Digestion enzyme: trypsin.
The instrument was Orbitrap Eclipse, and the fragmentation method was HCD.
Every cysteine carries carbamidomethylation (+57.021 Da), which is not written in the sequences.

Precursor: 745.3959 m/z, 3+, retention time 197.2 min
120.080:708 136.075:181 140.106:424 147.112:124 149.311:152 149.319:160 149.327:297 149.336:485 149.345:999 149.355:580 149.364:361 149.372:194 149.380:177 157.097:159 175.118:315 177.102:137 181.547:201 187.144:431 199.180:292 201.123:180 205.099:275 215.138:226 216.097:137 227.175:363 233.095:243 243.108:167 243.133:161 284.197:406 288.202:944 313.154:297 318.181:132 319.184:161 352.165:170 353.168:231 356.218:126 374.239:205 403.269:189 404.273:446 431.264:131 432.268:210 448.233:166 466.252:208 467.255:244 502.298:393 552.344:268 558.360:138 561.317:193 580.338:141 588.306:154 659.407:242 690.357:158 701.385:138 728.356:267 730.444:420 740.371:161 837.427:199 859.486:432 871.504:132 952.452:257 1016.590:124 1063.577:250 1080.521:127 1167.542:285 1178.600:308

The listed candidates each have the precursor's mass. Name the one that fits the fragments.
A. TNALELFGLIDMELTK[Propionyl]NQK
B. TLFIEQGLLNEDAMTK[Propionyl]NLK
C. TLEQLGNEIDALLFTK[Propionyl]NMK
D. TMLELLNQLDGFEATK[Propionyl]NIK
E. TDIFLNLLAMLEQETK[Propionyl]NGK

D = TMLELLNQLDGFEATK[Propionyl]NIK. Matched b and y ion counts: 2 for A, 5 for B, 3 for C, 11 for D and 3 for E.

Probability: 90%
Identified fragments: 120.080: F immonium, 147.112: y(1)+, 205.099: a(2)+, 233.095: b(2)+, 318.181: a(3)+, 356.218: int. LEL, 374.239: y(3)+, 558.360: y(4)+, 588.306: b(5)+, 659.407: y(5)+, 701.385: b(6)+, 730.444: y(6)+, 859.486: y(7)+, 1063.577: y(9)+, 1178.600: y(10)+